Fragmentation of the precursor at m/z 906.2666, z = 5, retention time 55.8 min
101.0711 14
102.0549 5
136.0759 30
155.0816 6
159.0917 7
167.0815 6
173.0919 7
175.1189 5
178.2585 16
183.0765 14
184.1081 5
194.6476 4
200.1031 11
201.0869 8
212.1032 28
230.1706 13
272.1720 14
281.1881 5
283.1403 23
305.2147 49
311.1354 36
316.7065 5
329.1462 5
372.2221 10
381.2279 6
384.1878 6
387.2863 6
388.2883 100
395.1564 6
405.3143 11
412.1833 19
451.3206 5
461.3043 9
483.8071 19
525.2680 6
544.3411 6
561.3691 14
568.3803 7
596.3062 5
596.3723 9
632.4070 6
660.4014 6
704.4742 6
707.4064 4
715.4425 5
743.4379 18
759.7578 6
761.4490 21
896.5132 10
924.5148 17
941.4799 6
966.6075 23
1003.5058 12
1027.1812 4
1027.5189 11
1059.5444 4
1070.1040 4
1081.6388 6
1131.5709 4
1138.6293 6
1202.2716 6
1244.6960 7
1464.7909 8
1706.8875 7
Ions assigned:
101.0711  immonium Q
102.0549  a1
136.0759  immonium Y
159.0917  immonium W
173.0919  a2
175.1189  y1
183.0765  b2-H2O
184.1081  int PN-CO
200.1031  int AQ
201.0869  b2
212.1032  int PN
272.1720  y2
283.1403  int PNA
305.2147  tag ion
311.1354  b3-H2O
329.1462  b3
372.2221  b4-H2O^2
381.2279  b4^2
412.1833  int PNAE
483.8071  y5^2
525.2680  int PNAEL
561.3691  int QK[TMTpro]
568.3803  int K[TMTpro]Y-CO
596.3062  int PNAELA
596.3723  int K[TMTpro]Y
632.4070  int AQK[TMTpro]
704.4742  y3
743.4379  b4-H2O
761.4490  b4
896.5132  a5
924.5148  b5
941.4799  y17^3
966.6075  y5
1003.5058  y18^3
1027.1812  y19^3
1027.5189  y19^3 isotope
1070.1040  y12^2
1081.6388  y6
1131.5709  y22^3
1138.6293  y13^2
1244.6960  y7
1464.7909  y9
1706.8875  y11
Call: EAQK[TMTpro]YPNAELAWC[Carbamidomethyl]QEEHK[TMTpro]NQGYYDYVK[TMTpro]PR
Match probability: 99%
Chemical formula: C185[13C]21H307N47[15N]6O59S | Cleavages seen: 18 of 28 | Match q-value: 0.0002 | Species: Mus musculus

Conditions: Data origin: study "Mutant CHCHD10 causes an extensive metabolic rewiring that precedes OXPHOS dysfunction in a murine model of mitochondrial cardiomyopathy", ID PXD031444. Sample from Mus musculus. The sample: material: heart. Proteins were proteolysed with trypsin. Instrument: Orbitrap Fusion Lumos; fragmentation: HCD.